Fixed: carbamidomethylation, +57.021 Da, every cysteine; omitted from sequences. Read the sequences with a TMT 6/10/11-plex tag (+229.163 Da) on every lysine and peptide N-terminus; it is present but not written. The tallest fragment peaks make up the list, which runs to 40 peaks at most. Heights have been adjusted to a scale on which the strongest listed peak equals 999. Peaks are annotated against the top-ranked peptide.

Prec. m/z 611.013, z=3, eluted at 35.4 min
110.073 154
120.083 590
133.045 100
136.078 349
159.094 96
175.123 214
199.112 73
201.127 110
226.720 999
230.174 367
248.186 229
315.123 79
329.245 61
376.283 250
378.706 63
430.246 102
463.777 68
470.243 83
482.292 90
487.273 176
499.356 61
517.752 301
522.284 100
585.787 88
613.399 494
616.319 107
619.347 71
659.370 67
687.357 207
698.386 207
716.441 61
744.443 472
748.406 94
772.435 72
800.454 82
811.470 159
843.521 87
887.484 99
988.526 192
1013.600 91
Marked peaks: {"y1": 175.123, "cleaved tag": 230.174, "b1": 329.245, "y4": 430.246, "y5-NH3": 470.243, "y5": 487.273, "b3": 499.356, "b4": 613.399, "y6": 616.319, "y7": 687.357, "a5": 716.441, "b5": 744.443, "b6": 843.521, "y9": 887.484, "y10": 988.526}
Top candidate: VLGNMVTSLAEGPSAR
Chance of being right: 99%
Close rivals: none found
Calculated mass: 1829.9872 Da; Share of listed intensity explained: 38%; Cleavages seen: 11 of 15; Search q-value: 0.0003; Precursor neutral mass: 1830.017 Da; Order not shown by the fragments: L2-G3, S8-L9, P13-A15

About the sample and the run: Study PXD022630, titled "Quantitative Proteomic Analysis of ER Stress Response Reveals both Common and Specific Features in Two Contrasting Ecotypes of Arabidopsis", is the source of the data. Taxonomy: Arabidopsis thaliana. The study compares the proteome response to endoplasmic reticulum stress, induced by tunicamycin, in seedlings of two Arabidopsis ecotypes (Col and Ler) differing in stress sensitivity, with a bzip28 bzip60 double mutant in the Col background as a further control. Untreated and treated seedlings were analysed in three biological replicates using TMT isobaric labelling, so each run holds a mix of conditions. Conditions of this sample: material: whole seedlings. Enzymatic digestion was performed using trypsin. Data were collected with HCD fragmentation on Q Exactive.